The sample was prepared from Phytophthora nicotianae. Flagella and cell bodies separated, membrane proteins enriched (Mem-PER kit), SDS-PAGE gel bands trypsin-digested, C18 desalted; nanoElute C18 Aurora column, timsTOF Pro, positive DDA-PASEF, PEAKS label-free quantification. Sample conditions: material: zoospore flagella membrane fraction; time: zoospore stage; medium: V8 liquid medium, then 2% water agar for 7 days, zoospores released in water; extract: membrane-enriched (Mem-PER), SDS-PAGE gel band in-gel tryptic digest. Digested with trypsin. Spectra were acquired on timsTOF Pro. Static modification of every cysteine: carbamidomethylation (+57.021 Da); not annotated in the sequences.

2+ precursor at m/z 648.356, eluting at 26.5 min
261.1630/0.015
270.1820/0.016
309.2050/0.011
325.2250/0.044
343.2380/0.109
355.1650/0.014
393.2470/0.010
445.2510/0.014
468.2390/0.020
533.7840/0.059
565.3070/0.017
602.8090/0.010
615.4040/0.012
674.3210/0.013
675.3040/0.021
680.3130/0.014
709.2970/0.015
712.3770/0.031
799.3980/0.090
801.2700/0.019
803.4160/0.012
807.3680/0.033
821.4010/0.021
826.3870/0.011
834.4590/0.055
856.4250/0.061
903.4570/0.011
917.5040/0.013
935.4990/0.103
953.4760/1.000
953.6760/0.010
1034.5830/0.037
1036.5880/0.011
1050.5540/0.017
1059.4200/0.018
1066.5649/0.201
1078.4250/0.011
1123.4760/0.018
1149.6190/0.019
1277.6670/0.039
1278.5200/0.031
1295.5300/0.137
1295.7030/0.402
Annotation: y3 +FVK = 393.2470; y5 +GD = 565.3070; y6 +F = 712.3770; y7 +S = 799.3980; y8 +G = 856.4250; y9 +P = 953.4760; y10 +L = 1066.5649; y10++ = 533.7840; b3 +TKL = 343.2380; b9 = 903.4570; y9-H2O++ = 468.2390; b3-H2O = 325.2250; precursor = 1295.7030
Leading candidate: TKLPGSFGDFVK 99%
Calculated monoisotopic mass: 1294.6921 Da; Cleavages seen: 7 of 11; Residues whose order the peaks leave open: T1-K2, G8-D9, F10-K12